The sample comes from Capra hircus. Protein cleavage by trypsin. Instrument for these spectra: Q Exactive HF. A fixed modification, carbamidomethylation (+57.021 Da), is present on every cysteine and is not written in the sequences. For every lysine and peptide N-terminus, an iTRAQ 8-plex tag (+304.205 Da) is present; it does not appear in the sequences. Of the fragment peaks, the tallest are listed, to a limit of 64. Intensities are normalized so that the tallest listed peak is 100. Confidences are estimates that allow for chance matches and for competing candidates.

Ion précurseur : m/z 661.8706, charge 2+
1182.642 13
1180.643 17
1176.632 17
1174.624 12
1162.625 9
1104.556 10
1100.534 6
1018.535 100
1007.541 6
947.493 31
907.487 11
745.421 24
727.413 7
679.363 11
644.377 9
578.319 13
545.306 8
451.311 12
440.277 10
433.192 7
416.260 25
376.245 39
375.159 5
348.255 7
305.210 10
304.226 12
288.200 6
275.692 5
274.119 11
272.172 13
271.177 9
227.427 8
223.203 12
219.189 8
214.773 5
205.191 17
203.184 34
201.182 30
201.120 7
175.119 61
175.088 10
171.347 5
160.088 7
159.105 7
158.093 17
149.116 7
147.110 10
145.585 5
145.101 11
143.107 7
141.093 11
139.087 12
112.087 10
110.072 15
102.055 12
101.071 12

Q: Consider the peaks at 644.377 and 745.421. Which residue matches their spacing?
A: Gap 101.044: threonine (T), residue mass 101.048.

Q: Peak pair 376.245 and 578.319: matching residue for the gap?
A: Peak-to-peak difference 202.074; matches tryptophan (W) with oxidation, residue mass 202.074.

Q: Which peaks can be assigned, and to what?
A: y1 175.119, y2 288.200, y3 416.260, y4 545.306, y5 644.377, y6 745.421, y7 947.493, b1 376.245, b2 578.319, b3 679.363, b5 907.487, y1-NH3 158.093, y2-NH3 271.177, y6-H2O 727.413, a1 348.255, Q immonium 101.071, E immonium 102.055, R-NH3 immonium 112.087, tag ion 305.210

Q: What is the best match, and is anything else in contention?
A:
1) AW[+15.9949]TVEQLR, 90%

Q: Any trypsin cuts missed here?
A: Zero.

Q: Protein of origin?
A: peptidylprolyl isomerase (FKBP3, A0A452F711), residues 9 to 16 (shared; other genes: 1).